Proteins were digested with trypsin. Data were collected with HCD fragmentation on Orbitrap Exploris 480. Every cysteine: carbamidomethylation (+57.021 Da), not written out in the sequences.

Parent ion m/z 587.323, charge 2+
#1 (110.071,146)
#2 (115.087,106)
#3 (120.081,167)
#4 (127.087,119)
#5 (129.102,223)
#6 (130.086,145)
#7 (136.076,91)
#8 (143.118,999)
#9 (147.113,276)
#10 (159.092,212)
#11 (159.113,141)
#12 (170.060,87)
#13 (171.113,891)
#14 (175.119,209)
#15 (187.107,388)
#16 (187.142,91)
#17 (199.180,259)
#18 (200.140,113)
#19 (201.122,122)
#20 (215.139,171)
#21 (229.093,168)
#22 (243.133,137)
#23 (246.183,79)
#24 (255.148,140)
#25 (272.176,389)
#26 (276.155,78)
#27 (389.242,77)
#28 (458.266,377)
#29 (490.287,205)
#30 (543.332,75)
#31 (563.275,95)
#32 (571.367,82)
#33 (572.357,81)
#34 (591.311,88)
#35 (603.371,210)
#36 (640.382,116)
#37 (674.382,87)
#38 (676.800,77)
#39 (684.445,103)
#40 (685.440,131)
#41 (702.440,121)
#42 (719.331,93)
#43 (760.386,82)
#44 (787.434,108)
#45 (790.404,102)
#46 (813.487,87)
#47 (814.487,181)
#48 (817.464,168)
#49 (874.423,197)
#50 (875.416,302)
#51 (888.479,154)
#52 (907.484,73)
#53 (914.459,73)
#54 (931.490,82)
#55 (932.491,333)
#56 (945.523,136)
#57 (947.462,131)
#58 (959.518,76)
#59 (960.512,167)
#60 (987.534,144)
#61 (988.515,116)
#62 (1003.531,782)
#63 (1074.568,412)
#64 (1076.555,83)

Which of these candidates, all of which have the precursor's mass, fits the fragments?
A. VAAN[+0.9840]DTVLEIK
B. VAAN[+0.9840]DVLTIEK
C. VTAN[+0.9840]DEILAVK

Pick B, VAAN[+0.9840]DVLTIEK. For the b and y ions, the match counts are 9 for A, 11 for B and 4 for C.

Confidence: 0.99
Peak labels:
| m/z | ion |
|---|---|
| 143.118 | a2 |
| 171.113 | b2 |
| 1003.531 | y9 |
| 1074.568 | y10 |
| 932.491 | y8 |
| 147.113 | y1 |
| 129.102 | y1-H2O |
| 603.371 | y5 |
| 490.287 | y4 |
| 817.464 | y7 |
| 130.086 | y1-NH3 |
| 702.440 | y6 |
| 276.155 | y2 |
| 389.242 | y3 |